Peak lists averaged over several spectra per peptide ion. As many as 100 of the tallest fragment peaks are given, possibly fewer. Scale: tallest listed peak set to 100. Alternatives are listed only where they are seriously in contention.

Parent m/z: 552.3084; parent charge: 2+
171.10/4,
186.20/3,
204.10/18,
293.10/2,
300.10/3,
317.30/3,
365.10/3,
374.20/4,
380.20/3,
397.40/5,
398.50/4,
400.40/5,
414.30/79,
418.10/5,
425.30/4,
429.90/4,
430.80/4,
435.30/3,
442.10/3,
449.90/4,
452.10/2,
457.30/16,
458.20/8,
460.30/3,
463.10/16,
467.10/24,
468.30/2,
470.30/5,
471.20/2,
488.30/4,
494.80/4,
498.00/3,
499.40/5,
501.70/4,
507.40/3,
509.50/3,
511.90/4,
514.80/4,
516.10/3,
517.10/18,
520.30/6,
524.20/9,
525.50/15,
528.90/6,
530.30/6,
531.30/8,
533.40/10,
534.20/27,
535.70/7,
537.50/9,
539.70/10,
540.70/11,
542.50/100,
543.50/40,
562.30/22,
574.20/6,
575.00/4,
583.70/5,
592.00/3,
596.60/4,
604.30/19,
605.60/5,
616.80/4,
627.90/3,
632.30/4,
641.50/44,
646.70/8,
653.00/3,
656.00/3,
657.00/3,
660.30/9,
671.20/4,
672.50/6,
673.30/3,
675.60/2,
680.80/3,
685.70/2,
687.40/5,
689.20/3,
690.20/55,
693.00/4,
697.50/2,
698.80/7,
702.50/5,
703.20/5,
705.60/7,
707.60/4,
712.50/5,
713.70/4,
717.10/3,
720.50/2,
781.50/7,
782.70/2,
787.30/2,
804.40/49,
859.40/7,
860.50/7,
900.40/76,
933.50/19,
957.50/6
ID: GLEYVQPIGK
Confidence: 0.99
Calculated monoisotopic mass: 1102.6023 Da
From protein: DnaJ protein homolog xdj1 (xdj1, O94657)
Protein positions: 299-308
Stretches of unproven order: G1-L2
Identified fragments: 204.10 = y2; 317.30 = y3; 414.30 = y4; 542.50 = y5; 641.50 = y6; 804.40 = y7; 933.50 = y8; 467.10 = y8++; 171.10 = b2; 463.10 = b4; 562.30 = b5; 690.20 = b6; 900.40 = b8; 957.50 = b9; 435.30 = a4; 534.20 = a5; 524.20 = y9++ or y5-H2O

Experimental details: The biological source of the sample is Schizosaccharomyces pombe. Fragmentation | CID. MS2 resolution: low (0.5 m/z tolerance).